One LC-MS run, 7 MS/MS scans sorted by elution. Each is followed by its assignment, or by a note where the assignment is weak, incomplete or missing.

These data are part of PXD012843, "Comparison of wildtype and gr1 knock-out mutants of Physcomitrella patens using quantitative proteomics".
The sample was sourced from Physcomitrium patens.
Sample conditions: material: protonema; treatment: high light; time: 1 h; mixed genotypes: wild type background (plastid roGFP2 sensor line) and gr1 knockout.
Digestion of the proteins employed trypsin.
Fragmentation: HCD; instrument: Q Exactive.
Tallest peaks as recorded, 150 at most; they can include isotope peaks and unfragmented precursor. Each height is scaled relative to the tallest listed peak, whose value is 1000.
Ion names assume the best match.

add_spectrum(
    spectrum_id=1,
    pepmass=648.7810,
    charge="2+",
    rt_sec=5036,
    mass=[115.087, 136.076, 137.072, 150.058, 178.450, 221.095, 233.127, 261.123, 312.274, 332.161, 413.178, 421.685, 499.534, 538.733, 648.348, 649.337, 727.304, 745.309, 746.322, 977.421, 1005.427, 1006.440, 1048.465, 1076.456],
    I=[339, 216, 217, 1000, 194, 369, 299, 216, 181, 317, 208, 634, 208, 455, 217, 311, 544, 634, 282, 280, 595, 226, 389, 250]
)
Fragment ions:
  150.058 y1 +M
  221.095 y2 +A
  745.309 b7
  421.685 b8++ +P
  1005.427 b9 +Y
  1076.456 b10 +A
  538.733 b10++
  727.304 b7-H2O
  1048.465 a10
  233.127 int PY-CO
  261.123 int PY
  332.161 int PYA
  136.076 Y immonium
Sequence: ADRDEASPYAAM
Match confidence: 90%

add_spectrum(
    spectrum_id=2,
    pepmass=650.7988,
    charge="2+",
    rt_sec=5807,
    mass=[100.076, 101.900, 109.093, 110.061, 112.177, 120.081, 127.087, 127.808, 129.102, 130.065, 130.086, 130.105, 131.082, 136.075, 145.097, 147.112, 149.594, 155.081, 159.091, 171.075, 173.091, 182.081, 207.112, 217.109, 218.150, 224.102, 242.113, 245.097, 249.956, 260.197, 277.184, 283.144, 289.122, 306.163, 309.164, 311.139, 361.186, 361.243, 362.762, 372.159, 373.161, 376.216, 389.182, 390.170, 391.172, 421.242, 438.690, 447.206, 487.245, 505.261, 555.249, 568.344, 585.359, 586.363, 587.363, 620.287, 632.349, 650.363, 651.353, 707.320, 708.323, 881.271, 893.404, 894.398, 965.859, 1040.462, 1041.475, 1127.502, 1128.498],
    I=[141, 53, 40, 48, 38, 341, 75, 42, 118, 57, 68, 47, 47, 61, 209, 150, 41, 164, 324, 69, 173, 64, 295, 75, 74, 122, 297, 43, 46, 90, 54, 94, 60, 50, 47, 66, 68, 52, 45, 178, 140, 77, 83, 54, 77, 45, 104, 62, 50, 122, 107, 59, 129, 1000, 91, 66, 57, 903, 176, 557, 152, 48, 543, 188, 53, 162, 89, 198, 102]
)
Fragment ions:
  147.112 y1 +K
  218.150 y2 +A
  376.216 y4 +SA
  505.261 y5 +E
  620.287 y6 +D
  707.320 y7 +S
  893.404 y8 +W
  447.206 y8++
  1040.462 y9 +F
  1127.502 y10 +S
  173.091 b2 +AT
  129.102 y1-H2O
  130.086 y1-NH3
  487.245 y5-H2O
  438.690 y8-NH3++
  555.249 y10-H2O++
  155.081 b2-H2O
  242.113 b3-H2O
  389.182 b4-H2O
  145.097 a2
  120.081 F immonium
  159.091 W immonium
  708.323 y7 M+1
  1128.498 y10 M+1
Sequence: ATSFWSDESAAK with an M+1 precursor
Match confidence: 99%

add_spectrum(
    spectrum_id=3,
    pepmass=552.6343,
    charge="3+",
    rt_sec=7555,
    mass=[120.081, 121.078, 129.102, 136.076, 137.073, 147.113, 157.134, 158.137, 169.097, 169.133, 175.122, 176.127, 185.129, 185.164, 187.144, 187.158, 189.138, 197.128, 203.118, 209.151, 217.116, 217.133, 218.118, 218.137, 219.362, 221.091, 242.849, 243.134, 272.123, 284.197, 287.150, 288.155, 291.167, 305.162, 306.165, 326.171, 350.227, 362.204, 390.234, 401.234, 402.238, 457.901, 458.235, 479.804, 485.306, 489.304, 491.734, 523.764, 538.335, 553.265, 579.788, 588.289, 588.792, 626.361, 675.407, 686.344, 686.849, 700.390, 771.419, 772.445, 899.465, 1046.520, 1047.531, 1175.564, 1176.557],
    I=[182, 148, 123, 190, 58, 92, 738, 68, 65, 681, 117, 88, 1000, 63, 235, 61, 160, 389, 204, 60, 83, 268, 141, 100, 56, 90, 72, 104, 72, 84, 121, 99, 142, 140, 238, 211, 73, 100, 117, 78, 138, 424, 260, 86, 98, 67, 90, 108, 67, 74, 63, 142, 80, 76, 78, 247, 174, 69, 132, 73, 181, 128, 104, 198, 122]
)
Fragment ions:
  147.113 y1 +K
  291.167 y3 +SG
  390.234 y4 +V
  489.304 y5 +V
  626.361 y6 +H
  899.465 y9 +SGE
  1046.520 y10 +F
  523.764 y10++
  1175.564 y11 +E
  588.289 y11++
  686.344 y13++ +PV
  457.901 y13+++
  185.129 b2 +AL
  284.197 b3 +V
  129.102 y1-H2O
  157.134 a2
  326.171 int PVE
  120.081 F immonium
  158.137 a2 M+1
  458.235 y13+++ M+1
  588.792 y11++ M+1
  686.849 y13++ M+1
  1047.531 y10 M+1
  1176.557 y11 M+1
Sequence: ALVPVEFSGEHVVSGK with an M+1 precursor
Match confidence: 99%

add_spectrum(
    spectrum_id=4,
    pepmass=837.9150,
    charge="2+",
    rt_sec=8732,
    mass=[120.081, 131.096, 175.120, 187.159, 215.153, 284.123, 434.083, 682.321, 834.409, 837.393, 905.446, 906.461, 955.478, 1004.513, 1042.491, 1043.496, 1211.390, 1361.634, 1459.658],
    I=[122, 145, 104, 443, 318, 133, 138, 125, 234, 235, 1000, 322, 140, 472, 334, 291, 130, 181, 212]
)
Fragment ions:
  175.120 y1 +R
  834.409 y7
  905.446 y8 +A
  1004.513 y9 +V
  284.123 int GPE
Sequence: SAGPEDLVATENMLAR with an M+1 precursor
Match confidence: 90%

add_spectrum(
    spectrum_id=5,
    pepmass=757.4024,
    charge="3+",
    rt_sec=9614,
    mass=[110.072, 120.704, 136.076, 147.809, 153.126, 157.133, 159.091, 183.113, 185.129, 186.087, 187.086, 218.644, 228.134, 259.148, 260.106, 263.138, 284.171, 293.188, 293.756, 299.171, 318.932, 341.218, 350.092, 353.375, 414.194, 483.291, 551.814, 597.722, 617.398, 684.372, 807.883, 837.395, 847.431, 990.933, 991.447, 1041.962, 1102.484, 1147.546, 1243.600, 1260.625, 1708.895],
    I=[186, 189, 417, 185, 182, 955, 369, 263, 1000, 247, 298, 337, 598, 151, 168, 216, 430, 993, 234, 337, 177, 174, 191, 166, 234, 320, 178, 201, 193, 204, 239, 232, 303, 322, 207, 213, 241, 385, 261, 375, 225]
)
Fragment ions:
  284.171 y2 +HK
  299.171 y5++ +EAL
  684.372 y6 +S
  847.431 y7 +Y
  1147.546 y10 +NDA
  1260.625 y11 +L
  837.395 y15++
  185.129 b2 +AL
  483.291 b5 +LNA
  1243.600 y11-NH3
  157.133 a2
  186.087 int NA
  228.134 int LN
  341.218 int LLN
  110.072 H immonium
  136.076 Y immonium
Sequence: ALLNAIGNLELNDAYSEALHK with an M+1 precursor
Match confidence: 90%

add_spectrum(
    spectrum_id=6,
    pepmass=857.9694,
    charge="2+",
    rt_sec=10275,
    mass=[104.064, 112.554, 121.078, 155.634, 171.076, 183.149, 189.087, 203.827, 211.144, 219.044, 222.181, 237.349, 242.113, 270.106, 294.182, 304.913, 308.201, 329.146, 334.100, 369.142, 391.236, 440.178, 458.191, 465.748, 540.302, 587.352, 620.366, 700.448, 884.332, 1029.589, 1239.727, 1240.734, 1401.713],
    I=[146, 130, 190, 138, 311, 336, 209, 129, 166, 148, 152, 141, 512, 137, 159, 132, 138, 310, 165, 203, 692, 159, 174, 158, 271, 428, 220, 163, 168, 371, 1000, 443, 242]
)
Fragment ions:
  294.182 y2 +FK
  391.236 y3 +P
  587.352 y5 +PV
  700.448 y6 +I
  1029.589 y9 +TLD
  1239.727 y11 +PI
  620.366 y11++
  189.087 b2 +ST
  171.076 b2-H2O
  242.113 b3-H2O
  329.146 b4-H2O
  458.191 b5-H2O
  183.149 int PI-CO
  211.144 int PI
  540.302 int PITLD
  1240.734 y11 M+1
Sequence: STASEPITLDIPVPFK
Match confidence: 90%

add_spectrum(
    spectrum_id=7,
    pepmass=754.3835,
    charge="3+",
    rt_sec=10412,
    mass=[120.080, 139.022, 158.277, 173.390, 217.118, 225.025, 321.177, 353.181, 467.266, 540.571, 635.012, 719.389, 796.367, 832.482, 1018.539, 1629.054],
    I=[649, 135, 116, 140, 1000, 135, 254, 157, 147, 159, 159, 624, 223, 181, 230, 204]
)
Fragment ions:
  321.177 y3 +SSK
  719.389 y7
  832.482 y8 +L
  1018.539 y10 +DA
  217.118 y2-NH3
  353.181 int PPSA
  120.080 F immonium
Sequence: ELPPSAIGDSAGFDALGLVESSK with an M+1 precursor
Match confidence: 60%
Next best: anything else - 40%